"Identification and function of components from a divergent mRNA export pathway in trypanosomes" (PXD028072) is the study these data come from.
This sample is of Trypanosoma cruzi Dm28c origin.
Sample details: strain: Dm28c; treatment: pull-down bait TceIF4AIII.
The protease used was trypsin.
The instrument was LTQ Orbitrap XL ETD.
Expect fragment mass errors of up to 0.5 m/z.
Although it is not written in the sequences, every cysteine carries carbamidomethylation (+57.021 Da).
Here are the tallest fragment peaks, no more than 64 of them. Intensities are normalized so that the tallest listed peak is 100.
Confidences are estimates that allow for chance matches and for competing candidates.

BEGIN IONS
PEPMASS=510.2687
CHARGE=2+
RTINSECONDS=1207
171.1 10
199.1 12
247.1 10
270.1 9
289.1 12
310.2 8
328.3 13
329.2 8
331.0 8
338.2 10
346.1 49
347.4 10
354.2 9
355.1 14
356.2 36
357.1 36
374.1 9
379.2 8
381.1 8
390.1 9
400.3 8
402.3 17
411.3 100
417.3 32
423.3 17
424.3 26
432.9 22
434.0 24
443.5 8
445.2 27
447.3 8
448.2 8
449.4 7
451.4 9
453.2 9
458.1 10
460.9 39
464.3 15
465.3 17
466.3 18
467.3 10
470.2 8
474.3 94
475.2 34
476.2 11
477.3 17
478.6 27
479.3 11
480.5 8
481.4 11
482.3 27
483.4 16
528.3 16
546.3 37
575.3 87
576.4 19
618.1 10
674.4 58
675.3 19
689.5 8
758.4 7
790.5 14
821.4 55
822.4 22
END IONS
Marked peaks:
- 171.1: a2
- 199.1: b2
- 289.1: y2
- 346.1: b3
- 400.3: y4-NH3
- 411.3: y8(2+)
- 417.3: y4
- 445.2: b4
- 460.9: y9(2+)
- 474.3: y5
- 475.2: y5 isotope
- 528.3: b5-H2O
- 546.3: b5
- 575.3: y6
- 576.4: y6 isotope
- 674.4: y7
- 675.3: y7 isotope
- 821.4: y8
- 822.4: y8 isotope
Top hit: VVM(ox)VTGGANR
Conf.: 99%
Alternatives: none
Monoisotopic mass: 1018.5230 Da | Precursor error: -0.1 ppm | Matched intensity: 55% | From protein: 40S ribosomal protein S4 (rpS4-3, O62594) | Position in protein: 177-186 | Species: Trypanosoma cruzi | Order taken from the database: G7-A8, N9-R10